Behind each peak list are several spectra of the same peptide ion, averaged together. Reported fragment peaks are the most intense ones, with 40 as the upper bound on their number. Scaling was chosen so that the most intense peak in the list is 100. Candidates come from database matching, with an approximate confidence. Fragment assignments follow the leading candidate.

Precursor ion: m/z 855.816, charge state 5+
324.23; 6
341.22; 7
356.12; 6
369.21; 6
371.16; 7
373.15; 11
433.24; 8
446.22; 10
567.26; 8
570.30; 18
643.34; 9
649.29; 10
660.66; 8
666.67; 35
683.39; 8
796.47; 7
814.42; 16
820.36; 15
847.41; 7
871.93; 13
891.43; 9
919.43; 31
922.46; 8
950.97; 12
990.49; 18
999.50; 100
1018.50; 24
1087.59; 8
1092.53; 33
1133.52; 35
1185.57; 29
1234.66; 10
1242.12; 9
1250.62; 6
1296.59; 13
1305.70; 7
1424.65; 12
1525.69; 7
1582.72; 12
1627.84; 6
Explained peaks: 433.24 y4, 570.30 y5 +H, 683.39 y6 +I, 796.47 y7 +L, 1087.59 y9 +YQ, 1234.66 y10 +F, 1305.70 y11 +A, 1627.84 y14 +GQH, 814.42 y14^2+, 871.93 y15^2+ +N(+0.98), 922.46 y16^2+ +T, 950.97 y17^2+ +G, 999.50 y18^2+ +P, 666.67 y18^3+, 1092.53 y20^2+ +GE, 1185.57 y21^2+ +W, 1242.12 y22^2+ +I, 649.29 b5, 820.36 b7 +GN, 919.43 b8 +V, 1018.50 b9 +V, 1133.52 b10 +D, 1296.59 b11 +Y, 1424.65 b12 +Q, 1525.69 b13 +T, 1582.72 b14 +G, 990.49 y18-H2O^2+, 891.43 a8, 324.23 internal PII, 369.21 internal TGPI, 371.16 internal PGTN(+0.98), 373.15 internal WGE
Assignment: YVDRN(+0.98)GNVVDYQTGPIIWGEPGTN(+0.98)GQHAFYQLIHQGTK (confidence 90%) / YVDRNGN(+0.98)VVDYQTGPIIWGEPGTN(+0.98)GQHAFYQLIHQGTK (confidence 5%)
The site of the modification is ambiguous.
Formula: C192H280N52O60 | Calculated monoisotopic mass: 4274.0457 Da | Explained intensity: 90% | Bonds covered: 24 of 37

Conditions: organism=Escherichia coli. Fragment ions were generated by HCD.